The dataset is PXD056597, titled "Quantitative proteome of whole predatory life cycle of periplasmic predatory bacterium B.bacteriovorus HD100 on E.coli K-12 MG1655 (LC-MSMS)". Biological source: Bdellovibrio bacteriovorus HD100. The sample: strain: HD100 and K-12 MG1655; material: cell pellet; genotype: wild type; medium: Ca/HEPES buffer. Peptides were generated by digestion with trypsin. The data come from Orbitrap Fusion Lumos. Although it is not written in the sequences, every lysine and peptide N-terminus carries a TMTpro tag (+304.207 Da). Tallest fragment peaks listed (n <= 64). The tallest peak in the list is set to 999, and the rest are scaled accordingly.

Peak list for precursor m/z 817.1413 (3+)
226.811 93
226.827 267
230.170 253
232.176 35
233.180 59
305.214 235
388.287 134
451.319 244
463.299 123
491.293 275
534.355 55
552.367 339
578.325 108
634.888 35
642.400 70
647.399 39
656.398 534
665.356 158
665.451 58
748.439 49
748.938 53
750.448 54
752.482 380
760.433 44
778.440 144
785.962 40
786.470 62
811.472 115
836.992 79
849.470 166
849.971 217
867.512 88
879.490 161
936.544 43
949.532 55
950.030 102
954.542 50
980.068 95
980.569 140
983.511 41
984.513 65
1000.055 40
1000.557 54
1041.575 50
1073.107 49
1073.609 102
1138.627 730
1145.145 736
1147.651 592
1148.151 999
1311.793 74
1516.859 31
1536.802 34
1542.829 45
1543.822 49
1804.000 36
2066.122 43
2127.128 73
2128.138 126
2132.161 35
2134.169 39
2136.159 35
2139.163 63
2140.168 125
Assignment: WSSITKPSSDSITK
ID confidence: 99%
Also possible: none
Formula: C91[13C]21H184N20[15N]6O33; Calculated mass: 2448.4046 Da; Share of listed intensity explained: 54%; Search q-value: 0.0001; Protein match: Glutathione peroxidase (bsaA, Q6MLR0); Location: 195-208; Order taken from the database: none
Assigned peaks: 1138.63 y8, 656.40 b6^2, 752.48 y4, 552.37 y2, 491.29 b1, 451.32 y1, 305.21 whole tag, 849.97 b10^2+i, 849.47 b10^2, 879.49 b5, 665.36 b3, 778.44 b4, 980.57 y13^2+i, 463.30 a1, 811.47 parent-17^3, 578.33 b2, 950.03 b12^2+i, 980.07 y13^2, 867.51 y5, 1311.79 b6, 786.47 y9^2+i, 665.45 y3, 534.36 y2-18, 949.53 b12^2, 1000.56 b13^2+i, 750.45 a4, 748.94 b8^2+i, 1041.58 y7, 954.54 y6, 748.44 b8^2, 760.43 b4-18, 936.54 y12^2, 785.96 y9^2, 1000.06 b13^2, 647.40 b6-18^2